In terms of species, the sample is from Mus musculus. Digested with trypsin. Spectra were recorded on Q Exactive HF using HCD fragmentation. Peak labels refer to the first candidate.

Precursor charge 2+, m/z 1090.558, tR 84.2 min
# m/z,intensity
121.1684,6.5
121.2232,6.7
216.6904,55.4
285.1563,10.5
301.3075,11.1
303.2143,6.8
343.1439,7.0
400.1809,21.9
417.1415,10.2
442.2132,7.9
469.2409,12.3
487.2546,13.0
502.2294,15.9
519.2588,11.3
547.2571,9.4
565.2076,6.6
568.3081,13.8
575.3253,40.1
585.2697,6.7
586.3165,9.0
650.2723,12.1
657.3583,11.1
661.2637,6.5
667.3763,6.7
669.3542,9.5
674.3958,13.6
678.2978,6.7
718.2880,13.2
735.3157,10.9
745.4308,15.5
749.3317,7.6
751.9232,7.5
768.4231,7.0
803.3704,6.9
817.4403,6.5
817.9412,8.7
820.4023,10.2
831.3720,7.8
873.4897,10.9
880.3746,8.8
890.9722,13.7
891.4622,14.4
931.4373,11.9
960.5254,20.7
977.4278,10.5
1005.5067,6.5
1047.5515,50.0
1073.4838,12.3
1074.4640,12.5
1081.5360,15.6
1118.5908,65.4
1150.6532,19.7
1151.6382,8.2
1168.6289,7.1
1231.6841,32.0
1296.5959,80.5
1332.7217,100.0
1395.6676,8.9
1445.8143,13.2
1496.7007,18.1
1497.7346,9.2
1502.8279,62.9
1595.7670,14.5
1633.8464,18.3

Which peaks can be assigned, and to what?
{"y2 +RK": 303.2143, "y5 +SNA": 575.3253, "y6 +V": 674.3958, "y7 +A": 745.4308, "y8 +Q": 873.4897, "y9 +S": 960.5254, "y10 +S": 1047.5515, "y11 +A": 1118.5908, "y12 +L": 1231.6841, "y13 +T": 1332.7217, "y14 +I": 1445.8143, "y15 +G": 1502.8279, "y15²⁺": 751.9232, "y16²⁺ +M": 817.4403, "y17²⁺ +F": 890.9722, "y19²⁺ +ND": 1005.5067, "b3 +LGN": 285.1563, "b4 +D": 400.1809, "b5 +F": 547.2571, "b6 +M": 678.2978, "b7 +G": 735.3157, "b6-NH3": 661.2637, "b7-NH3": 718.2880, "b8-NH3": 831.3720, "b9-H2O": 931.4373, "a5": 519.2588, "y16²⁺ iso1": 817.9412}

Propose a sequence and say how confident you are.
LGNDFMGITLASSQAVSNARK
Assignment confidence: confident, 99%
Other possibilities: none

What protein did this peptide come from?
Glyoxalase domain-containing protein 4 (Glod4, Q9CPV4), residues 82 to 102.

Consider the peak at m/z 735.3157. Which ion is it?
m/z 735.3157 is b7: the first 7 residues (LGNDFMG), charge 1+.

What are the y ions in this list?
y2, y5, y6, y7, y8, y9, y10, y11, y12, y13, y14, y15, y16, y17 and y19.